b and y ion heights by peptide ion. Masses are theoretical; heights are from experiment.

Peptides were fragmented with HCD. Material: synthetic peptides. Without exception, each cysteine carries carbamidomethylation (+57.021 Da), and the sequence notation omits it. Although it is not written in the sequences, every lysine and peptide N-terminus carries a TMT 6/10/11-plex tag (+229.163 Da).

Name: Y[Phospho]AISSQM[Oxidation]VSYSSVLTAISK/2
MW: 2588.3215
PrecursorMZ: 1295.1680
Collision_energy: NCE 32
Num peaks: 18
376.276 919 y1
463.308 999 y2
473.200 330 b1
544.237 400 b2
576.392 300 y3
647.429 679 y4
657.321 779 b3
744.353 310 b4
748.477 649 y5
831.385 190 b5
861.561 619 y6
959.444 290 b6
1047.661 360 y8
1106.479 370 b7
1134.693 460 y9
1205.547 300 b8
1384.788 410 y11
1758.951 190 y14

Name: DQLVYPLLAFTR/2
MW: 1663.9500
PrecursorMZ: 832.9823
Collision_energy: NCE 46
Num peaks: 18
175.119 440 y1
276.167 90 y2
345.197 849 b1
423.235 70 y3
473.256 999 b2
494.272 80 y4
586.340 909 b3
607.356 50 y5
685.408 799 b4
720.440 20 y6
817.493 170 y7
848.472 470 b5
945.524 30 b6
980.556 90 y8
1058.608 50 b7
1079.625 50 y9
1192.709 40 y10
1320.767 80 y11

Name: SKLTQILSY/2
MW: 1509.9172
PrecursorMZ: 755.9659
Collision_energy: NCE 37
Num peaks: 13
182.081 40 y1
269.113 60 y2
317.202 10 b1
444.800 160 b4(2+)
508.829 999 b5(2+)
565.371 490 b6(2+)
621.913 210 b7(2+)
665.429 70 b8(2+)
674.460 40 b2
787.544 30 b3
888.592 40 b4
1016.650 90 b5
1129.734 30 b6

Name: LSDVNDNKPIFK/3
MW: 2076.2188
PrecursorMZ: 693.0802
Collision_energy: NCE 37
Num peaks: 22
343.254 340 b1
376.276 529 y1
430.286 110 b2
523.344 360 y2
545.313 799 b3
545.873 240 y5(2+)
602.895 829 y6(2+)
636.428 110 y3
644.382 210 b4
660.408 410 y7(2+)
672.880 270 b8(2+)
717.429 60 y8(2+)
721.406 50 b9(2+)
733.481 999 y4
758.425 80 b5
766.964 120 y9(2+)
777.948 70 b10(2+)
824.477 20 y10(2+)
851.482 60 b11(2+)
867.993 110 y11(2+)
873.452 400 b6
987.494 50 b7

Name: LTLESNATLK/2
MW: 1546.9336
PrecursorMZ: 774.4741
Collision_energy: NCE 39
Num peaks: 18
343.254 719 b1
376.276 789 y1
444.302 589 b2
489.360 330 y2
557.386 290 b3
590.407 310 y3
661.445 200 y4
686.429 410 b4
773.461 160 b5
775.488 999 y5
862.520 270 y6
887.504 190 b6
958.541 150 b7
991.562 150 y7
1059.588 140 b8
1104.646 100 y8
1172.672 60 b9
1205.694 170 y9

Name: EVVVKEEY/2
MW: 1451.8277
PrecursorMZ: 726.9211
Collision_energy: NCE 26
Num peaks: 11
359.213 280 b1
458.281 240 b2
507.342 200 b5(2+)
557.350 210 b3
571.863 470 b6(2+)
636.384 999 b7(2+)
656.418 240 b4
797.424 250 y4
896.493 280 y5
995.561 290 y6
1094.630 320 y7

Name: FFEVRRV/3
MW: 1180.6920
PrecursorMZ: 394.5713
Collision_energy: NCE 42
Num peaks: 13
118.086 10 y1
215.648 729 y3(2+)
265.182 330 y4(2+)
274.187 210 y2
329.703 10 y5(2+)
377.239 999 b1
403.238 70 y6(2+)
430.288 40 y3
524.307 370 b2
529.357 10 y4
653.350 150 b3
752.418 10 b4
805.468 10 y6

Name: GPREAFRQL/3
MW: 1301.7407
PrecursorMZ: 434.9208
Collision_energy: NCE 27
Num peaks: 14
132.102 366 y1
260.160 141 y2
270.676 999 b3(2+)
287.192 408 b1
317.687 84 y5(2+)
335.198 478 b4(2+)
370.716 394 b5(2+)
416.262 239 y3
444.250 577 b6(2+)
508.785 84 y8(2+)
522.301 830 b7(2+)
563.330 689 y4
634.367 619 y5
763.410 520 y6